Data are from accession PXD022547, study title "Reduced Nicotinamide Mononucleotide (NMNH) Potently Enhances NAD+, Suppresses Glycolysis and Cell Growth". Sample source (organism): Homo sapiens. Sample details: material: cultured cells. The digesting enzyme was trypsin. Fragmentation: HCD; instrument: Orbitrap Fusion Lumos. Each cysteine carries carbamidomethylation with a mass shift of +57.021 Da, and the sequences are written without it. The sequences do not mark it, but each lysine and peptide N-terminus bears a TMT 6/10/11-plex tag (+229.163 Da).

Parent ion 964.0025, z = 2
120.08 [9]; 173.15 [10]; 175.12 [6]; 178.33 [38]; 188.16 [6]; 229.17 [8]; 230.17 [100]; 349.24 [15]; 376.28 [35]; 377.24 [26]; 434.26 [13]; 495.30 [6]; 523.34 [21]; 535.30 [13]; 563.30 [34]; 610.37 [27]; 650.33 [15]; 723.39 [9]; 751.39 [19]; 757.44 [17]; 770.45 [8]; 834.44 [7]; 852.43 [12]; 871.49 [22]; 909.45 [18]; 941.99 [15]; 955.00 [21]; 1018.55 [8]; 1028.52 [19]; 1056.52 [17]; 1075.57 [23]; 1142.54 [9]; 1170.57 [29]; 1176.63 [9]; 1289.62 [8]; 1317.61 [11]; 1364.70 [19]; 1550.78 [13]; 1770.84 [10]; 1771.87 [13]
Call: FGESTTGFNFSFK - 0.99
Mods: only the fixed ones | Elemental formula: C85[13C]8H133N17[15N]2O25 | Monoisotopic mass: 1925.9929 Da | Precursor mass error: -1.3 ppm | Share of listed intensity explained: 80% | Backbone bonds with an ion: 12 of 12 | From protein: E3 SUMO-protein ligase RanBP2 (RANBP2, P49792) | Protein positions: 2260-2272 | Measured neutral mass: 1925.990 Da | Order not fixed by the main ion series: none
Fragment matches:
120.08 → immonium F
230.17 → tag ion
349.24 → a1
376.28 → y1
377.24 → b1
434.26 → b2
523.34 → y2
535.30 → a3
563.30 → b3
610.37 → y3
650.33 → b4
723.39 → a5
751.39 → b5
757.44 → y4
852.43 → b6
871.49 → y5
909.45 → b7
955.00 → precursor-H2O^2
1018.55 → y6
1028.52 → a8
1056.52 → b8
1075.57 → y7
1170.57 → b9
1176.63 → y8
1317.61 → b10
1364.70 → y10
1550.78 → y12